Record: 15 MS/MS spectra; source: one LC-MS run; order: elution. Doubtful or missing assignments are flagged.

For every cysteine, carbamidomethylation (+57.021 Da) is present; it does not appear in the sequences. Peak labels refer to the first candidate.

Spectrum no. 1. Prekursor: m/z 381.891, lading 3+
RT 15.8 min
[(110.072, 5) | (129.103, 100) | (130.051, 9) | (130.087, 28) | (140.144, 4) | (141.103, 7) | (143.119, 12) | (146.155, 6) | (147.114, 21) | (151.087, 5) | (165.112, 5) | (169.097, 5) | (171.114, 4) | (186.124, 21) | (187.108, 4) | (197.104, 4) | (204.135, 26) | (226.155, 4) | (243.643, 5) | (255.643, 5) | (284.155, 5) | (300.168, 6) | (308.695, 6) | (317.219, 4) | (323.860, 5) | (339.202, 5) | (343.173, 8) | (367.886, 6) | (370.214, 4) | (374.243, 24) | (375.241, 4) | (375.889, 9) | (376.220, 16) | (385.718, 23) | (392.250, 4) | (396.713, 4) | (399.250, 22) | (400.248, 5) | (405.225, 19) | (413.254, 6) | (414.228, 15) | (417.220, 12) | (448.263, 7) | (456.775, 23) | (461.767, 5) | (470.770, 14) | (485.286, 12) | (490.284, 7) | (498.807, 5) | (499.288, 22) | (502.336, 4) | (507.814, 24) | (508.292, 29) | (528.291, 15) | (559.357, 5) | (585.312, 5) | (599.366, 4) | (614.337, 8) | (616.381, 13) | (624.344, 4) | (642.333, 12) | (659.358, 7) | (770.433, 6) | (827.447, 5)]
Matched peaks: 129.103 y1-H2O+; 508.292 y9++; 130.087 y1-NH3+; 204.135 y2+; 385.718 y7-NH3++; 499.288 b9++; 186.124 y2-H2O+; 147.114 y1+; 405.225 b7-H2O++; 376.220 precursor-NH3+++; 414.228 b7++; 470.770 b8++; 375.889 precursor-H2O+++; 490.284 b9-H2O++; 770.433 y7-NH3+; 339.202 b3-H2O+; 461.767 b8-H2O++; 827.447 b7+; 187.108 y2-NH3+; 317.219 y3+
Best candidate: KEVEEVILGK (leaning, 80%)

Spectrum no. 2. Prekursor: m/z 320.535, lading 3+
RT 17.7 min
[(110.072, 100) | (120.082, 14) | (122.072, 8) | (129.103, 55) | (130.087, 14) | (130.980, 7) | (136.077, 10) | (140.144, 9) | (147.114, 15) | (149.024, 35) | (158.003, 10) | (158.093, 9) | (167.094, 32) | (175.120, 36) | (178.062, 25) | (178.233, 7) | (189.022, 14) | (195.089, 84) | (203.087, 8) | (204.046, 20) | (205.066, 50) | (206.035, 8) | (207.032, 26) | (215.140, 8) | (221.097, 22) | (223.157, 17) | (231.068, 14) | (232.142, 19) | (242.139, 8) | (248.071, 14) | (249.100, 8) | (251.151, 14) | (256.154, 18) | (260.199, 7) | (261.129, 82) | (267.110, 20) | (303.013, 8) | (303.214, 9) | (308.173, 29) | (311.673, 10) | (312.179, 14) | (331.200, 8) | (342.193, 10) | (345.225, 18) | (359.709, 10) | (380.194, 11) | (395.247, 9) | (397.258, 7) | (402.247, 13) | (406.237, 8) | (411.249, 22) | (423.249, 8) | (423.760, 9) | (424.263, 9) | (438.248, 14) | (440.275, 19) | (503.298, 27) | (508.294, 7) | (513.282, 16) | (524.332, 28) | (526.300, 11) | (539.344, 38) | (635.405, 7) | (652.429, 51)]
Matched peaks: 110.072 Imm-H; 129.103 y1-H2O+; 652.429 y5+; 539.344 y4+; 308.173 b3+; 440.275 y3+; 147.114 y1+; 130.087 y1-NH3+; 303.214 y2+; 395.247 y6++; 423.760 y7++; 423.249 y3-NH3+; 635.405 y5-NH3+
Best candidate: LGHLVHRK (confident, 99%)

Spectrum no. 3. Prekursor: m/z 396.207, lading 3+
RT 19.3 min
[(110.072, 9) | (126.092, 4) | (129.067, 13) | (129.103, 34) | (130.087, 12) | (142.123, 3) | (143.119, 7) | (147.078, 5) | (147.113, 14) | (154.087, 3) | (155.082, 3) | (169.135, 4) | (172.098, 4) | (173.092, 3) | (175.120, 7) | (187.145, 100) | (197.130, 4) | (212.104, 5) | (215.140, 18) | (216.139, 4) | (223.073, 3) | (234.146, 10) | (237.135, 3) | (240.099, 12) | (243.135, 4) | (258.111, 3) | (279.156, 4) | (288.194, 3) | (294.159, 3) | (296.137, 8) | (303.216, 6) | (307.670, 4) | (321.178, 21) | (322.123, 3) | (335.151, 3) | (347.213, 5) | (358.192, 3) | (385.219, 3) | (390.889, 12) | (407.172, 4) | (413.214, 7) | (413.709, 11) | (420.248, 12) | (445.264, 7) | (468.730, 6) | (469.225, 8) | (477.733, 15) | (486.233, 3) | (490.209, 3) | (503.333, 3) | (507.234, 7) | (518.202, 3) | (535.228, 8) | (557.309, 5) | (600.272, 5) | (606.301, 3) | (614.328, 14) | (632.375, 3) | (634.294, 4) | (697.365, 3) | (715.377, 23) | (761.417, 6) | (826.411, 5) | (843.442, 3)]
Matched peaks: 187.145 a2+; 129.103 y1-H2O+; 715.377 y7+; 321.178 y3+; 215.140 b2+; 477.733 y9-H2O++; 147.113 y1+; 614.328 y6+; 240.099 internal EQ-H2O; 130.087 y1-NH3+; 420.248 y4+; 413.709 y8-NH3++; 234.146 y2+; 110.072 Imm-H; 296.137 internal TGH; 413.214 y8-H2O++; 468.730 b9-NH3++; 557.309 y5+; 826.411 y8-NH3+; 279.156 y5++; 197.130 b2-H2O+; 243.135 internal LE; 307.670 y6++; 216.139 y2-H2O+; 258.111 internal EQ; 358.192 y7++; 294.159 internal GHV; 843.442 y8+; 697.365 y7-H2O+; 237.135 internal HV
Best candidate: TLEQTGHVSSK (confident, 99%)

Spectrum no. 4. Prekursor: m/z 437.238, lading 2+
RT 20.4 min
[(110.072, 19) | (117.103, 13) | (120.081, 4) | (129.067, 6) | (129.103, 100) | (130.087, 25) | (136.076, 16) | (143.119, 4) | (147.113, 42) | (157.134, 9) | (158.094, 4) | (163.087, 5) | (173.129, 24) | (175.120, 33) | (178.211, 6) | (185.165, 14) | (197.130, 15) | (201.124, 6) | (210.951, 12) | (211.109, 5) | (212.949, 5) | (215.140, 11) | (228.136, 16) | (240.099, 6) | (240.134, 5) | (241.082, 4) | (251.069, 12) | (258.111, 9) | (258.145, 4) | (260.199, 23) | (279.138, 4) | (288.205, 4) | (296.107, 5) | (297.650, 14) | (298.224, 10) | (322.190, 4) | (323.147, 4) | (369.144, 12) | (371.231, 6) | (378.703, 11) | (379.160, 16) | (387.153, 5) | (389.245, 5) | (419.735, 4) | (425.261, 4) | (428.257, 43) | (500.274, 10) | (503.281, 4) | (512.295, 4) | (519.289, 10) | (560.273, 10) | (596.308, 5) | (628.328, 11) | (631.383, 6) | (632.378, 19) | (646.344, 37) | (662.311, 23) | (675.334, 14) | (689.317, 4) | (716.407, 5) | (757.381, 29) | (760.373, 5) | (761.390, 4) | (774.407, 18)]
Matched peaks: 129.103 y1-H2O+; 147.113 y1+; 646.344 y5+; 757.381 y6-NH3+; 130.087 y1-NH3+; 260.199 y2+; 774.407 y6+; 228.136 b2+; 369.144 internal EQE-H2O; 628.328 y5-H2O+; 378.703 y6-H2O++; 500.274 y4-NH3+; 371.231 y3-H2O+; 389.245 y3+; 211.109 b2-NH3+; 387.153 internal EQE
Best candidate: VQEQELK (fairly confident, 85%)

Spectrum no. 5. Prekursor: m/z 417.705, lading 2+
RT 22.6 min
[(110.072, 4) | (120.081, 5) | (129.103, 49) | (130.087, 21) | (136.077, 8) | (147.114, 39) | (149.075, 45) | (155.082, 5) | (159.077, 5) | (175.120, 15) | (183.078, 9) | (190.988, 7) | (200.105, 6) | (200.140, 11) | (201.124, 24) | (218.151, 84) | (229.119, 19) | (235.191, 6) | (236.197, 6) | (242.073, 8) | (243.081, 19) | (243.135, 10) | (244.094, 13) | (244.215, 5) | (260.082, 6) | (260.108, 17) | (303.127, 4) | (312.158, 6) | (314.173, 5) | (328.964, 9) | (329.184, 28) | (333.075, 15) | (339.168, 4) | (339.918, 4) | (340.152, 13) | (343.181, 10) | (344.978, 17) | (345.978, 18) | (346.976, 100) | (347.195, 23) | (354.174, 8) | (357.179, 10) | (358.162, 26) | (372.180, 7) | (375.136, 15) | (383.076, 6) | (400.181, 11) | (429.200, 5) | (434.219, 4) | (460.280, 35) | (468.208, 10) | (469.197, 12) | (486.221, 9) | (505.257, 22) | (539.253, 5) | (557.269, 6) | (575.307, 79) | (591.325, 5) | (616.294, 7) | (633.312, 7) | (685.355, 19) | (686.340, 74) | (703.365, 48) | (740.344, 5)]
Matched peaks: 218.151 y2+; 129.103 y1-H2O+; 147.114 y1+; 460.280 y4+; 329.184 y3-H2O+; 201.124 y2-NH3+; 347.195 y3+; 130.087 y1-NH3+; 375.136 b3+; 244.094 b2+; 200.140 y2-H2O+; 591.325 y5+; 314.173 internal LEA
Best candidate: QDMLEAK (tentative, 50%) or QDMLAEK (doubtful, 20%)
The peaks leave doubt about the order of one residue pair.

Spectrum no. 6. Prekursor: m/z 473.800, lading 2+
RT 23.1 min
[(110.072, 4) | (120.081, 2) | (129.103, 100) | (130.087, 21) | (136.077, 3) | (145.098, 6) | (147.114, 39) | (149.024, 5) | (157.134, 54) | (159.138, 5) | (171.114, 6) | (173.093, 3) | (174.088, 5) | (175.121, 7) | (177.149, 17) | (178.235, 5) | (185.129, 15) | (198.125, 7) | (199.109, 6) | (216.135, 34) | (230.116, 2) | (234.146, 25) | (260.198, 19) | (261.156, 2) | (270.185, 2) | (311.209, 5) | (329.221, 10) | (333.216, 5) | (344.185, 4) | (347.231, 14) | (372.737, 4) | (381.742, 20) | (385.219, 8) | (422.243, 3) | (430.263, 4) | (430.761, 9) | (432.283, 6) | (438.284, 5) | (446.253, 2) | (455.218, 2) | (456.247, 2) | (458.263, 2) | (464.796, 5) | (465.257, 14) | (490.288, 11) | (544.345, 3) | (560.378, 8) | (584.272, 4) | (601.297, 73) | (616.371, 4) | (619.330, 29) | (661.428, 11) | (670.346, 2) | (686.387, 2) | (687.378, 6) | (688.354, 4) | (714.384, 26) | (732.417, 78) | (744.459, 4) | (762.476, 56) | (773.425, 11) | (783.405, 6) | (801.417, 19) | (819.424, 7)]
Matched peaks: 129.103 y1-H2O+; 762.476 y7+; 157.134 a2+; 147.114 y1+; 130.087 y1-NH3+; 381.742 y7++; 185.129 b2+; 661.428 y6+; 329.221 internal TKV; 560.378 y5+; 432.283 y4+; 333.216 y3+; 464.796 precursor-H2O++; 311.209 internal TKV-H2O; 438.284 y8++; 744.459 y7-H2O+; 372.737 y7-H2O++
Best candidate: AITTKVSVK (fairly confident, 95%)

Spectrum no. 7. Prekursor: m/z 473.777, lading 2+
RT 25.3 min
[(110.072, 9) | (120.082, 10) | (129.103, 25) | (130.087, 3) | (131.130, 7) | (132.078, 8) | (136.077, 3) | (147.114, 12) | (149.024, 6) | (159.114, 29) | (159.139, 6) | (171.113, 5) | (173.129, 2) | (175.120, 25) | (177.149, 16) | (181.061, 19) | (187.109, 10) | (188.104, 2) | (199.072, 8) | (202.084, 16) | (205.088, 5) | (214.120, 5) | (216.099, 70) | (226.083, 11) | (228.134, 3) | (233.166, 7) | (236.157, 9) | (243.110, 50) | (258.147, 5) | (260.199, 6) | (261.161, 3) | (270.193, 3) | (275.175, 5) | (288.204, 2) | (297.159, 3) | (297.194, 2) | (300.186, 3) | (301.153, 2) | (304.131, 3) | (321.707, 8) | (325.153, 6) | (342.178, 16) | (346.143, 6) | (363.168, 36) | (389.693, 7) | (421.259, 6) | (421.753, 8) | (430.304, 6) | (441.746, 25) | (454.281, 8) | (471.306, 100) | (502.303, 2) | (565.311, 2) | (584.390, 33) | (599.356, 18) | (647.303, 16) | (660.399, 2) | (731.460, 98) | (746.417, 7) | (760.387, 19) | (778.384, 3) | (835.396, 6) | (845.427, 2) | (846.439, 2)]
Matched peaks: 471.306 y4+; 731.460 y6+; 216.099 b2+; 363.168 b3+; 584.390 y5+; 175.120 y1+; 120.082 Imm-F; 236.157 y4++; 421.753 y7-NH3++; 454.281 y4-NH3+; 199.072 b2-NH3+; 233.166 internal FL-CO; 346.143 b3-NH3+; 261.161 internal FL; 297.194 internal PAK; 188.104 a2+
Best candidate: SQFLPAKR (fairly confident, 90%)

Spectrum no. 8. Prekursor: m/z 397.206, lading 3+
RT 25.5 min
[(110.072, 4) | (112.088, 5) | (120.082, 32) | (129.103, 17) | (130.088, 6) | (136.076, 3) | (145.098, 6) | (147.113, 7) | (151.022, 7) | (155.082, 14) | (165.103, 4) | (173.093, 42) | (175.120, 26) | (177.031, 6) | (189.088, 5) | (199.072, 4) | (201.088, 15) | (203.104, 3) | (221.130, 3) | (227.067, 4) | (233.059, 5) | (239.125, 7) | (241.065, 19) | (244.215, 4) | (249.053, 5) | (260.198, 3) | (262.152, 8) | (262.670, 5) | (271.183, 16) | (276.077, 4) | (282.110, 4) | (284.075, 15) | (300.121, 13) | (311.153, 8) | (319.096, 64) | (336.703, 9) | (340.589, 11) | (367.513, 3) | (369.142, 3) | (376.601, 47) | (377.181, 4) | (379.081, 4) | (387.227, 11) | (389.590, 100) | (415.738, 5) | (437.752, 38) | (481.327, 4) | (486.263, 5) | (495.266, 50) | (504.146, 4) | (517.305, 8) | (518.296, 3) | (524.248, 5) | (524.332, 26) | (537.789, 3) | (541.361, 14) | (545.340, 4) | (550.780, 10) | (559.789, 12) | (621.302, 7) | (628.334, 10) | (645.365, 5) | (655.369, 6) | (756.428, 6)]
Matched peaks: 495.266 y8++; 173.093 a2+; 437.752 y7++; 175.120 y1+; 524.332 y4-NH3+; 271.183 y4++; 201.088 b2+; 541.361 y4+; 559.789 y9++; 387.227 y6++; 550.780 y9-H2O++; 336.703 y5++; 655.369 y5-NH3+; 756.428 y6-NH3+; 486.263 y8-H2O++; 112.088 Imm-R-NH3; 262.670 y4-NH3++
Best candidate: AEDTTMPIRR (confident, 99%)

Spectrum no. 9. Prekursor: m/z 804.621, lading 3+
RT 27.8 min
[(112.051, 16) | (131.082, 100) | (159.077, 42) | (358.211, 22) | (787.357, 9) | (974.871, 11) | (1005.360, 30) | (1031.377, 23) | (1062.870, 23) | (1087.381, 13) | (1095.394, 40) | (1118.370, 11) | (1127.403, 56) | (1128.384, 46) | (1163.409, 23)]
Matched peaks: no ion series assigned
Best candidate: no reliable match

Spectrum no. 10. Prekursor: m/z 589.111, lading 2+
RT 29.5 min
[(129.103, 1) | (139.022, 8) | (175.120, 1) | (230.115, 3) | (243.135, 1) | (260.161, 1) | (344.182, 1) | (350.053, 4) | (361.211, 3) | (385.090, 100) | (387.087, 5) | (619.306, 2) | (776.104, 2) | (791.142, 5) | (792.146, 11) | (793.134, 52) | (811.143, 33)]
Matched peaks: no ion series assigned
Best candidate: no confident match

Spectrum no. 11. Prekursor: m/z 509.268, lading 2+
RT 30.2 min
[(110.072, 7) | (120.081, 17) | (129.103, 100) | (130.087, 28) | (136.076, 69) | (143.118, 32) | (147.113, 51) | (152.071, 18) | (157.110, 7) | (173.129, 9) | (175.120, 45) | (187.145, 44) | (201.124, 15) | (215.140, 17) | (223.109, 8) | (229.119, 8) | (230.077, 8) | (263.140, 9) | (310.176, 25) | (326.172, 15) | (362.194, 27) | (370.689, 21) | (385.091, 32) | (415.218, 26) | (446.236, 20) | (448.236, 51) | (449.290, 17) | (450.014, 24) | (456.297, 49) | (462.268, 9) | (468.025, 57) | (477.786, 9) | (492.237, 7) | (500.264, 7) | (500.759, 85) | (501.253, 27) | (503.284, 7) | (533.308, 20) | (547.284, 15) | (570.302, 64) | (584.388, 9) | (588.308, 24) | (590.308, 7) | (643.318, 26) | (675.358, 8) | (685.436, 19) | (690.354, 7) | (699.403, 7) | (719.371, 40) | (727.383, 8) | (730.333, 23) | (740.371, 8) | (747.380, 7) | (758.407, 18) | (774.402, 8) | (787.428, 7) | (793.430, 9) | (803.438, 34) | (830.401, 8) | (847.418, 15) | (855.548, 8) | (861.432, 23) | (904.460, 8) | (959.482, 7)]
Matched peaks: 500.759 precursor-NH3++; 175.120 y1+; 719.371 y7+; 143.118 a2+; 415.218 y8-H2O++; 730.333 b8+; 533.308 y5+; 847.418 y8+; 462.268 y4+; 830.401 y8-NH3+; 500.264 precursor-H2O++; 157.110 y1-H2O+
Best candidate: GLQGEASSLR (fairly confident, 85%) or RNLADCLR (doubtful, 10%)
The fragments do not clearly separate these candidates.

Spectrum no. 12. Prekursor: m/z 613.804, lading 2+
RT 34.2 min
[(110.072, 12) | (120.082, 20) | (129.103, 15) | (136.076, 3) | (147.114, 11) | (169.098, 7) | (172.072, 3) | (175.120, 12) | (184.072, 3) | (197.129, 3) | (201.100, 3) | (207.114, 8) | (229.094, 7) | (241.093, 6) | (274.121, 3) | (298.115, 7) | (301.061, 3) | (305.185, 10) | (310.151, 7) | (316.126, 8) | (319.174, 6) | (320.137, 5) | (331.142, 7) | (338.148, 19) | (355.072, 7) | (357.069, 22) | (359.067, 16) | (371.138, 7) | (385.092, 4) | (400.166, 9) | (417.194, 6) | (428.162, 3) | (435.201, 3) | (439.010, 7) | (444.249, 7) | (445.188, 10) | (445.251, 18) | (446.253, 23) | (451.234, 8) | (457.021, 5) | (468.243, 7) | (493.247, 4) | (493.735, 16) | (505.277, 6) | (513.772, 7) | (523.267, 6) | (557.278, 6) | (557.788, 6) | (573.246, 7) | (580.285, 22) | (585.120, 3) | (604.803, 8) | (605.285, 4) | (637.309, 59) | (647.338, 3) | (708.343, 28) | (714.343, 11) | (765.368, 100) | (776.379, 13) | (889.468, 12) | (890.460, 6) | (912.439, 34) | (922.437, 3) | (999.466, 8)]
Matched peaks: no ion series assigned
Best candidate: no confident match
Seems to contain ions of: RSGGGGGRFSSCGGGGGSFGAGGGFGSR/4 at m/z 613.28, with 175.120 y1+; 319.174 y3+; 580.285 y6+; 637.309 y7+; 708.343 y8+; 765.368 y9+; 999.466 y11+

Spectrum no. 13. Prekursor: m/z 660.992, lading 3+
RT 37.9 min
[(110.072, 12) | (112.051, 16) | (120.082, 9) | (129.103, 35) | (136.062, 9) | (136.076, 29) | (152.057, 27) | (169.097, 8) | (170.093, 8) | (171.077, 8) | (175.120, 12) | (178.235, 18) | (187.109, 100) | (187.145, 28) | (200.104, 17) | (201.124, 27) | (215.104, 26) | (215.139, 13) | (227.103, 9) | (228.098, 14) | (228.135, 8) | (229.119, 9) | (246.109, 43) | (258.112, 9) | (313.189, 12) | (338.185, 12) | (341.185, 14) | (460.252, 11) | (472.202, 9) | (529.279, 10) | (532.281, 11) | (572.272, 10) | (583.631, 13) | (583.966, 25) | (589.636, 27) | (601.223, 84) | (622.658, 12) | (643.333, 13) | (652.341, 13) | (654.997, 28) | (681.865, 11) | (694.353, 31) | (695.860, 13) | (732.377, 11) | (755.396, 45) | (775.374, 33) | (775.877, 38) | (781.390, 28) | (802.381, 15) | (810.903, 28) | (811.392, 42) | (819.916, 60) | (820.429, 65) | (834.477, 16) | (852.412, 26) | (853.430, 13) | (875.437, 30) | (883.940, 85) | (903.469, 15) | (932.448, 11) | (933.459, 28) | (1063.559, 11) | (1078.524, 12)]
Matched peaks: 187.109 a2+; 883.940 y15++; 819.916 y14++; 755.396 y13++; 246.109 internal ASS; 811.392 y14-NH3++; 775.374 b6+; 694.353 y6+; 875.437 y15-NH3++; 781.390 y7+; 654.997 precursor-H2O+++; 810.903 y14-H2O++; 589.636 y15+++; 852.412 y8+; 215.104 b2+; 903.469 b7+; 228.098 internal ASS-H2O; 1078.524 y10+; 622.658 y16+++; 175.120 y1+; 460.252 y4+; 681.865 y12++; 120.082 Imm-F; 227.103 internal PE; 472.202 b4+; 228.135 internal VQ
Best candidate: DVQEFRKPEASSFSTPR (fairly confident, 90%)

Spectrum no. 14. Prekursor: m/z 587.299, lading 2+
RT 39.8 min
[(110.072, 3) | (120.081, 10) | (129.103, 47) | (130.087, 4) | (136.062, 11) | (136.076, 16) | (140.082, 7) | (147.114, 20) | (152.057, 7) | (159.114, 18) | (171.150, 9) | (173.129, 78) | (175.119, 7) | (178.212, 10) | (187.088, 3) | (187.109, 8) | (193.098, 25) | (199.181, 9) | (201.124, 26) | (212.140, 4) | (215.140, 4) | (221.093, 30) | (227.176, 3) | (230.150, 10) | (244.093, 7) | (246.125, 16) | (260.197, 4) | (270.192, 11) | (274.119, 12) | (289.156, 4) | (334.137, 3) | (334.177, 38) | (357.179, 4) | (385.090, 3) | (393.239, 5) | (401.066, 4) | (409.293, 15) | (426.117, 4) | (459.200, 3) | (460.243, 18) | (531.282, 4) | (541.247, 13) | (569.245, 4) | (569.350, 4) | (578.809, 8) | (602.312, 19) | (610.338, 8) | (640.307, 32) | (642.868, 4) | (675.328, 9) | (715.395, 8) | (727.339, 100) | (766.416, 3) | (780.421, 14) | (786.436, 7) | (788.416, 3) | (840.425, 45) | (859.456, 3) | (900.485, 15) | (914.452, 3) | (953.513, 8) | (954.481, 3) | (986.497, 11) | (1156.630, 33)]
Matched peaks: 129.103 y1-H2O+; 147.114 y1+; 602.312 y6+; 460.243 y4+; 246.125 a2+; 900.485 y9+; 274.119 b2+; 715.395 y7+; 786.436 y8+; 130.087 y1-NH3+; 531.282 y5+; 459.200 b4+
Best candidate: SWNALAAPSEK (fairly confident, 90%)

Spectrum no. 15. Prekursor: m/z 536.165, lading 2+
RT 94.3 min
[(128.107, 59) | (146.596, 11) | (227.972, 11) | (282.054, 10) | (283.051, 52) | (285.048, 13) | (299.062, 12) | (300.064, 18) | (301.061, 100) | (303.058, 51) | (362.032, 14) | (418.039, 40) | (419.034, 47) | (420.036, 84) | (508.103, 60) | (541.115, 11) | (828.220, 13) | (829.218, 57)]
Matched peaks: no ion series assigned
Best candidate: none found

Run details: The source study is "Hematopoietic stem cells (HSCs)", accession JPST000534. Sample origin: Mus musculus. The study separates dormant and active mouse hematopoietic stem cells using a G0 marker and examines how basal cytoplasmic calcium regulates dormancy. Proteomic runs of hematopoietic stem cells were acquired. The protease here was trypsin. The peptides were measured on Orbitrap Fusion Lumos.